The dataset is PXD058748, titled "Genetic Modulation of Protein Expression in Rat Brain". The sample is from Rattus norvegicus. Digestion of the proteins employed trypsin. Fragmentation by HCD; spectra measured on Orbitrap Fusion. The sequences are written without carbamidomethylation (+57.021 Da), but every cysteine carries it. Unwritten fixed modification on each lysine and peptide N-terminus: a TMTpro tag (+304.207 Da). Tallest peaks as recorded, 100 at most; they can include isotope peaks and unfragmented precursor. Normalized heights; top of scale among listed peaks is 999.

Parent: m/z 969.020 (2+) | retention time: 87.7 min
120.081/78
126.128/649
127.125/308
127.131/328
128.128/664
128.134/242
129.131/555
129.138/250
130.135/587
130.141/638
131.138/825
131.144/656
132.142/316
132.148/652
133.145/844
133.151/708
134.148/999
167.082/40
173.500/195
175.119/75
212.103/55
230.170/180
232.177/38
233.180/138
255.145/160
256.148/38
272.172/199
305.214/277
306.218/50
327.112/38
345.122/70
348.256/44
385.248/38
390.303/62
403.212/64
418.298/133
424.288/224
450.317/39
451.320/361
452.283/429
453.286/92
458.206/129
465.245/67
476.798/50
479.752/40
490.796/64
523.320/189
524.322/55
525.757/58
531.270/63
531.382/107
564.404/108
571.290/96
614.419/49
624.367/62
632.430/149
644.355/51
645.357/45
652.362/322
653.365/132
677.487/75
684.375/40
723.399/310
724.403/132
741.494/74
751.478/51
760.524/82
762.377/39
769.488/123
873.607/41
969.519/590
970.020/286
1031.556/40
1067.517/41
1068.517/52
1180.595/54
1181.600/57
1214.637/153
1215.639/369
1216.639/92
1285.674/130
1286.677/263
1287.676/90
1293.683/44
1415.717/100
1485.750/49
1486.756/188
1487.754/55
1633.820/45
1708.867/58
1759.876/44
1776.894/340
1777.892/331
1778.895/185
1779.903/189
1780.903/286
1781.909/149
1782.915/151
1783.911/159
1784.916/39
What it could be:
1) FAEAPSCLIIQMPR (0.99)
Mods: only the fixed ones
Monoisotopic mass: 1936.0235 Da
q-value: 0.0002
Neutral mass: 1936.025 Da
Order not shown by the fragments: P5-C7
Ion assignments: 120.081 -> imm. F | 126.128 -> reporter | 127.125 -> reporter | 127.131 -> reporter | 128.128 -> reporter | 128.134 -> reporter | 129.131 -> reporter | 129.138 -> reporter | 130.135 -> reporter | 130.141 -> reporter | 131.138 -> reporter | 131.144 -> reporter | 132.142 -> reporter | 132.148 -> reporter | 133.145 -> reporter | 133.151 -> reporter | 134.148 -> reporter | 175.119 -> y1 | 255.145 -> y2-17 | 256.148 -> y2-17 isotope | 272.172 -> y2 | 305.214 -> cleaved tag | 306.218 -> cleaved tag isotope | 327.112 -> PSC-18 internal | 345.122 -> PSC internal | 403.212 -> y3 | 424.288 -> a1 | 452.283 -> b1 | 453.286 -> b1 isotope | 458.206 -> PSCL internal | 523.320 -> b2 | 524.322 -> b2 isotope | 531.270 -> y4 | 571.290 -> PSCLI internal | 624.367 -> a3 | 644.355 -> y5 | 652.362 -> b3 | 653.365 -> b3 isotope | 684.375 -> PSCLII internal | 723.399 -> b4 | 724.403 -> b4 isotope | 1067.517 -> b7 | 1068.517 -> b7 isotope | 1180.595 -> b8 | 1181.600 -> b8 isotope | 1214.637 -> y10 | 1285.674 -> y11 | 1293.683 -> b9 | 1485.750 -> y13